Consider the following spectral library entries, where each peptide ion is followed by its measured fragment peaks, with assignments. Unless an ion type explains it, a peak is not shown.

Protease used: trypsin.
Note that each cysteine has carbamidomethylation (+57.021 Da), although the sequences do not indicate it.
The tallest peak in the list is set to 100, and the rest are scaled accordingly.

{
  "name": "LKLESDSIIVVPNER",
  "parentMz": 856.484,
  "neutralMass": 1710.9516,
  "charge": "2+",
  "peak_mz": [175.118, 242.186, 371.228, 515.256, 614.324, 713.398, 826.473, 1026.589, 1228.651, 1357.691, 1470.771],
  "i": [40, 42, 43, 100, 47, 46, 60, 32, 53, 47, 71],
  "ion": ["y1", "b2", "internal KLE", "y4", "y5", "y6", "y7", "y9", "y11", "y12", "y13"]
}
Estimated probability: 0.99